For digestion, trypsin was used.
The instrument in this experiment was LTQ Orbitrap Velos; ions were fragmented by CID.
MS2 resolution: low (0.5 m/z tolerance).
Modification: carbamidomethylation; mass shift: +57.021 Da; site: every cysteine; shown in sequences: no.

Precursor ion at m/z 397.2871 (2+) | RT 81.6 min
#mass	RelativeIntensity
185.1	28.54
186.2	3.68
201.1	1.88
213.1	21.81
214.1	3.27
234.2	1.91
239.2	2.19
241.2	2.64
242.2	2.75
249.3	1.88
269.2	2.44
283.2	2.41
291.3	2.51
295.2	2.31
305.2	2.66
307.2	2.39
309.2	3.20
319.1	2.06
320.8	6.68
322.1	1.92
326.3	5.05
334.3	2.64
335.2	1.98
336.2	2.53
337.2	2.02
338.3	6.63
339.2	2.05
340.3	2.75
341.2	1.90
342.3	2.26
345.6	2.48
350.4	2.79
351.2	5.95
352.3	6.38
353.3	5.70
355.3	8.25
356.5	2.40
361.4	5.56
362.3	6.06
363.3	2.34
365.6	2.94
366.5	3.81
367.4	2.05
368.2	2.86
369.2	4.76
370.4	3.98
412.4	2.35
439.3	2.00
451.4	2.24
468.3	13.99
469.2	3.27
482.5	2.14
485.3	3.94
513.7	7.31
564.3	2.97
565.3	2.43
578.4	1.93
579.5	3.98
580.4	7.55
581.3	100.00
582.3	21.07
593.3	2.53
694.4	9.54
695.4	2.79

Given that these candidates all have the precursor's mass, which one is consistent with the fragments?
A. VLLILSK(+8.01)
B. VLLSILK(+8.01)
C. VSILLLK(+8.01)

Answer A: VLLILSK(+8.01).

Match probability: 0.98
Ions assigned: 242.2: y2, 355.3: y3, 468.3: y4, 581.3: y5, 694.4: y6, 213.1: b2, 326.3: b3, 439.3: b4, 185.1: a2, 356.5: y3 M+1, 469.2: y4 M+1, 582.3: y5 M+1, 695.4: y6 M+1